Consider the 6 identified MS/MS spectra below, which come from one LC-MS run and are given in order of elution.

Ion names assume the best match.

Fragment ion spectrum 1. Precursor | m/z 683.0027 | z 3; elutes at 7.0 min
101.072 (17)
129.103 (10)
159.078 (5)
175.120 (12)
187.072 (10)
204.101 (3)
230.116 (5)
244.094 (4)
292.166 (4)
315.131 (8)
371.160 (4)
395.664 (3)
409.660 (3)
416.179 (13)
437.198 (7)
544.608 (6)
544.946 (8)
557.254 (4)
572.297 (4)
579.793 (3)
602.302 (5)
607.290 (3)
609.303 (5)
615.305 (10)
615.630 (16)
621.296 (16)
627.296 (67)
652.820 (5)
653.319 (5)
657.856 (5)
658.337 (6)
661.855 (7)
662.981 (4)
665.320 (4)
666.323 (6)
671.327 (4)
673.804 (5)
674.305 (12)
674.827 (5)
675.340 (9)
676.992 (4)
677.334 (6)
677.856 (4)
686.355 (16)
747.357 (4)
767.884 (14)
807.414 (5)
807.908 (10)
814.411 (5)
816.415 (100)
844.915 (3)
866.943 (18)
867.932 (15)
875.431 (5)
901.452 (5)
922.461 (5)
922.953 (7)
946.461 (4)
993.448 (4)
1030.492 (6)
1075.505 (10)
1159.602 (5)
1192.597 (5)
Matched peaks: 816.415 y16 2+; 866.943 y17 2+; 101.072 immonium Q; 686.355 y14 2+; 767.884 y15 2+; 416.179 b4; 807.908 y16-NH3 2+; 129.103 y1-H2O; 187.072 b2; 315.131 b3; 677.334 parent-NH3 3+; 1030.492 y10; 159.078 a2; 814.411 y8; 807.414 y16-H2O 2+; 922.461 y18-NH3 2+; 901.452 y9; 676.992 parent-H2O 3+; 579.793 y11 2+
Candidates: {"ADQTPYGGVKESGNGREGPK": "90%"}

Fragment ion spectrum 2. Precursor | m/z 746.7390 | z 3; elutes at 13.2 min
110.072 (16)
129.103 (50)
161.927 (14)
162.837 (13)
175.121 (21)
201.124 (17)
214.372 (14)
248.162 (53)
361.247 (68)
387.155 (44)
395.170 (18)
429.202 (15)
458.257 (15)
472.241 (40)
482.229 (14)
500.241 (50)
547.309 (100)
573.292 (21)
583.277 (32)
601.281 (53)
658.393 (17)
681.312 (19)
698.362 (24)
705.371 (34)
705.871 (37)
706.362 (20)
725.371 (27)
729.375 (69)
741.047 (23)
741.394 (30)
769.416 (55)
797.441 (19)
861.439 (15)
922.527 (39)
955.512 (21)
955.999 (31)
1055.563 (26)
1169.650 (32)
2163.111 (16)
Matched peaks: 922.527 y16 2+; 1169.650 y10; 1055.563 y18 2+; 175.121 y1; 395.170 b4; 658.393 y6; 110.072 immonium H
Candidates: {"GAEHPHLAQKPEVWAVQGKR": "90%"}

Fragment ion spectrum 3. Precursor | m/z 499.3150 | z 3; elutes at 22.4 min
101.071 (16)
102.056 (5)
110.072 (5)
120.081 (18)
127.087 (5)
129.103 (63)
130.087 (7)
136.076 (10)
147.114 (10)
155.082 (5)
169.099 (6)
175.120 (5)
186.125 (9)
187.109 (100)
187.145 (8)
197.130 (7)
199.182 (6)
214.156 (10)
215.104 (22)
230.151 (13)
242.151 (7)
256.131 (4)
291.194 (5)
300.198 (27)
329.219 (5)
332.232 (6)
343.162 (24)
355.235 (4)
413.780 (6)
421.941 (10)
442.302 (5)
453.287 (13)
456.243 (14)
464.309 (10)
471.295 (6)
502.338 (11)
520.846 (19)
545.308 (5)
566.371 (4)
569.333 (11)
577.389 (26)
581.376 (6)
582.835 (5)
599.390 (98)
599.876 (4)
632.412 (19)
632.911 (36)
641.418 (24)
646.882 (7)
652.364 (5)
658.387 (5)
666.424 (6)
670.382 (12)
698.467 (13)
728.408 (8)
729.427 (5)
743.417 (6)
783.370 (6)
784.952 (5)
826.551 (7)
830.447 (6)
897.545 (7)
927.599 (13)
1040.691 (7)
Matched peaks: 187.109 a2; 599.390 y6; 129.103 y1-H2O; 632.911 y12-NH3 2+; 300.198 y6 2+; 577.389 y11 2+; 343.162 b3; 641.418 y12 2+; 215.104 b2; 632.412 y12-H2O 2+; 520.846 y10 2+; 101.071 immonium Q; 456.243 b4; 698.467 y7; 453.287 int(PGIGK); 230.151 int(TK); 927.599 y9; 670.382 b6; 569.333 b5; 502.338 y5; 464.309 y9 2+; 147.114 y1; 214.156 int(QL-CO); 186.125 int(GK); 242.151 int(QL); 1040.691 y10; 197.130 int(VP); 130.087 y1-NH3; 897.545 b8; 826.551 y8; 413.780 y8 2+; 332.232 y3; 652.364 b6-H2O; 442.302 int(LTKV); 127.087 int(PG-CO); 329.219 int(TKV); 155.082 int(PG); 355.235 int(QLL)
Candidates: {"DVQLLTKVPGIGKK": "99%"}

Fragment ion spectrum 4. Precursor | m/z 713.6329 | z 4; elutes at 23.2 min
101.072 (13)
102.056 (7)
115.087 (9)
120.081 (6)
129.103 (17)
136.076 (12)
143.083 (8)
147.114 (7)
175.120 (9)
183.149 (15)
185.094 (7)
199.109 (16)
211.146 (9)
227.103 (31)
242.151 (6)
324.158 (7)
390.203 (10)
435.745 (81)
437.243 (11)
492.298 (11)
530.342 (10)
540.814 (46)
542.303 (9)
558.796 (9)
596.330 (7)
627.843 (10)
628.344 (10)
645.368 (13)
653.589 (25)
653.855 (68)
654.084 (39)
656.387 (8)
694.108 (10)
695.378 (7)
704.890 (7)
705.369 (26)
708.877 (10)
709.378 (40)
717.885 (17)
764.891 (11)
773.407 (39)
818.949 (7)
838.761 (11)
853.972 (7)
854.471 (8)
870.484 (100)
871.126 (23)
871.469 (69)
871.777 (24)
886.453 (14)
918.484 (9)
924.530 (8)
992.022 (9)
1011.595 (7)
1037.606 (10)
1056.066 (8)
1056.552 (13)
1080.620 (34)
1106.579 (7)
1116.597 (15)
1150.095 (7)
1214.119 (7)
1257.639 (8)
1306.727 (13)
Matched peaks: 870.484 y7; 435.745 y7 2+; 653.855 y11 2+; 540.814 y9 2+; 709.378 b12 2+; 773.407 b13 2+; 1080.620 y9; 227.103 int(PE); 717.885 y12 2+; 199.109 int(PE-CO); 183.149 int(PL-CO); 886.453 b15 2+; 101.072 immonium Q; 645.368 y5; 1306.727 y11; 136.076 immonium Y; 437.243 int(PEPL); 764.891 b13-NH3 2+; 628.344 y5-NH3; 708.877 y12-H2O 2+; 530.342 y4; 627.843 b11 2+; 175.120 y1; 211.146 int(PL); 542.303 b5; 324.158 int(PEP); 596.330 y10-H2O 2+; 1011.595 b9; 102.056 immonium E
Candidates: {"ANEKVKDIIENYQPEPLPQDVQKR": "90%"}

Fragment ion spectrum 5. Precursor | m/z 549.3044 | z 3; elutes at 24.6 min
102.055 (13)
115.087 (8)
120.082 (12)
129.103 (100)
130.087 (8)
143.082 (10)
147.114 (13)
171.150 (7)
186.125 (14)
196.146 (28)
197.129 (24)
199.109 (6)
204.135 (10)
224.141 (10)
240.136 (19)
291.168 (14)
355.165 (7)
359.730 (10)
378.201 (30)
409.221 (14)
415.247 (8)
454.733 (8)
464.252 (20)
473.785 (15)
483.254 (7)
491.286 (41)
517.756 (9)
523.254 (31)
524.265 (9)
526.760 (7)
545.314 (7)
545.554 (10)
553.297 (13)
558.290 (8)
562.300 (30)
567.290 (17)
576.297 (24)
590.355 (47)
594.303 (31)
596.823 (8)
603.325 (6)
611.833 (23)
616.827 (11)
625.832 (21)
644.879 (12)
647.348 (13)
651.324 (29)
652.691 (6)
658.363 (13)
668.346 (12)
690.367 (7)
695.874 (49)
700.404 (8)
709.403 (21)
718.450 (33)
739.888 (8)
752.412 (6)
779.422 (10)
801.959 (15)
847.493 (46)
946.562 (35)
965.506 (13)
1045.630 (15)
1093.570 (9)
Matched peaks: 129.103 y1-H2O; 695.874 y12 2+; 464.252 y12 3+; 147.114 y1; 965.506 y8; 102.055 immonium E; 647.348 y11 2+; 779.422 y14-NH3 2+; 143.082 b2; 1093.570 y9; 596.823 y10 2+; 130.087 y1-NH3; 115.087 a2; 483.254 y8 2+; 752.412 y13 2+
Candidates: {"AALPTVQYLEREGAK": "90%"}

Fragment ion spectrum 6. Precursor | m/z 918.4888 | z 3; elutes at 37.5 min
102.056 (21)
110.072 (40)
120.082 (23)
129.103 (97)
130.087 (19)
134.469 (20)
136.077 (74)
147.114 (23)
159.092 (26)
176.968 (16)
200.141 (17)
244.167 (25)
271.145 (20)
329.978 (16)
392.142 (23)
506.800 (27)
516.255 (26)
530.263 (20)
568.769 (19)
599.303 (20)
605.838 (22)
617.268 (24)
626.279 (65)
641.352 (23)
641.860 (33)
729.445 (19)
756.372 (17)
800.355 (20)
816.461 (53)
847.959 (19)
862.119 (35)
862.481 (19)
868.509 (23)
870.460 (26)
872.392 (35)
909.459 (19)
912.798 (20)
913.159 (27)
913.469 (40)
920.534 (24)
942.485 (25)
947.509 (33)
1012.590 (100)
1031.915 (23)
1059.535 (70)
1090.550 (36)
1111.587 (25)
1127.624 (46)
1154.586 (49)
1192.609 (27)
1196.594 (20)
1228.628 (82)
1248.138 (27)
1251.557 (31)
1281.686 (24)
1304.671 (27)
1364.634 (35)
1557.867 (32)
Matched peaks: 129.103 y1-H2O; 136.077 immonium Y; 1059.535 y8; 1154.586 b20 2+; 110.072 immonium H; 1090.550 b19 2+; 1557.867 b14; 159.092 immonium W; 870.460 b8; 516.255 b4; 1111.587 b10; 942.485 y15 2+; 1281.686 b12; 120.082 immonium F; 641.352 b12 2+; 147.114 y1; 605.838 b11 2+; 102.056 immonium E; 530.263 y8 2+; 1196.594 y9; 912.798 parent-NH3 3+; 130.087 y1-NH3; 847.959 b15 2+
Candidates: {"RFPDLPGSLQVAYIHPQMEQWIK": "90%"}

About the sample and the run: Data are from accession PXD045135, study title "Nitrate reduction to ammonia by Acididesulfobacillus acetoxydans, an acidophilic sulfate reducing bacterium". Organism: Acididesulfobacillus acetoxydans. Cleavage enzyme: trypsin. The peptide ions were fragmented by HCD; the mass spectrometer was Orbitrap Exploris 480.